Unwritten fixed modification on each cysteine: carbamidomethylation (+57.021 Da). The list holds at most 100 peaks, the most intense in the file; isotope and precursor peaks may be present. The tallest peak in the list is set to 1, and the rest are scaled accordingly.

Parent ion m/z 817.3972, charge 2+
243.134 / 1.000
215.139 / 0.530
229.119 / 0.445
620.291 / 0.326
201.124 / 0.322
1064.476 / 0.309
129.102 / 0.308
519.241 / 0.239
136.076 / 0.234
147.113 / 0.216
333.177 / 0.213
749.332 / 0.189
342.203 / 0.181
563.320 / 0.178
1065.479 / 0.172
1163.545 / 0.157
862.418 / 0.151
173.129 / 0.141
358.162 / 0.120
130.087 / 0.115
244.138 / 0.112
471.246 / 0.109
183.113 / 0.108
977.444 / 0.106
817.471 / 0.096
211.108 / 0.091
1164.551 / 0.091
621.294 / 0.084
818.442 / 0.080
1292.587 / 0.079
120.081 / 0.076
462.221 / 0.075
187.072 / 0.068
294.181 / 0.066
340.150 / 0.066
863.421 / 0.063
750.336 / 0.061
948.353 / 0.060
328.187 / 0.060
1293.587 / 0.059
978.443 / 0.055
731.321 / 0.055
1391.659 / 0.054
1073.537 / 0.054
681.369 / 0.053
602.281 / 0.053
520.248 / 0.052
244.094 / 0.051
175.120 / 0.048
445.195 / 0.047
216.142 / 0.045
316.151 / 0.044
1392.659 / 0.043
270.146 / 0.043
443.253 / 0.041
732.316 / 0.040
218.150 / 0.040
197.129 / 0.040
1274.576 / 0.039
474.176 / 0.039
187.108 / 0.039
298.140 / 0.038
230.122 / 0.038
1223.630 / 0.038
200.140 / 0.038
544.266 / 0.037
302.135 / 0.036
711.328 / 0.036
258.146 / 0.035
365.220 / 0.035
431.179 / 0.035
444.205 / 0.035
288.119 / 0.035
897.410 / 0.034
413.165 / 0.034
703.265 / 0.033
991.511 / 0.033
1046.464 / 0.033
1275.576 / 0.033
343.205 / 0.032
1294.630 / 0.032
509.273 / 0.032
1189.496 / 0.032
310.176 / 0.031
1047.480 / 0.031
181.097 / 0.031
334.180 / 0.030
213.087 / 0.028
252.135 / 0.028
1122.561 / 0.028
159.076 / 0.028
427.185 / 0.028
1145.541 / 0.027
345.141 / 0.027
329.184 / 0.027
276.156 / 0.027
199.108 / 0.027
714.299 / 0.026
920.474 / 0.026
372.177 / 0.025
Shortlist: {"IEVEVSDIETGEGEK": "confident"}
Modifications: none
Formula: C68H112N16O30
Precursor mass error: +4.2 ppm
Matched intensity: 77%
Protein: OmpA family protein (TDE_0664, Q73PY1)
Residues: 75-89
Protein's organism: Treponema denticola
Observed mass: 1632.780 Da
Order not shown by the fragments: I1-E2
Ion assignments:
129.10: y1-H2O
130.09: y1-NH3
147.11: y1
159.08: internal TG
187.07: internal GE
187.11: internal VS
201.12: internal EV-CO
211.11: internal EV-H2O
215.14: a2
216.14: a2 iso1
229.12: internal EV
230.12: internal EV iso1
243.13: b2
244.09: internal GEG
244.14: b2 iso1
258.15: y2-H2O
276.16: y2
288.12: internal ETG
302.14: internal VSD
310.18: internal VEV-H2O
316.15: y3-NH3
328.19: internal VEV
333.18: y3
334.18: y3 iso1
340.15: internal EVE-H2O
342.20: b3
343.21: b3 iso1
345.14: internal TGEG
358.16: internal EVE
431.18: internal EVSD
443.25: a4
444.21: y4-H2O
445.20: y4-NH3
462.22: y4
471.25: b4
519.24: y5
520.25: y5 iso1
602.28: y6-H2O
620.29: y6
621.29: y6 iso1
731.32: y7-H2O
749.33: y7
750.34: y7 iso1
862.42: y8
863.42: y8 iso1
977.44: y9
978.44: y9 iso1
1046.46: y10-H2O
1064.48: y10
1065.48: y10 iso1
1145.54: y11-H2O
1163.55: y11
1164.55: y11 iso1
1274.58: y12-H2O
1275.58: y12-H2O iso1
1292.59: y12
1293.59: y12 iso1
1391.66: y13
1392.66: y13 iso1

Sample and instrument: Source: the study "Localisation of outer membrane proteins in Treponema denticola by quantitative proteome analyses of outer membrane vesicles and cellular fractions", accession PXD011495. Taxonomy: Treponema denticola ATCC 35405. The sample: strain: ATCC 35405. Digested with trypsin. Fragmentation was carried out by HCD, with Q Exactive as the instrument.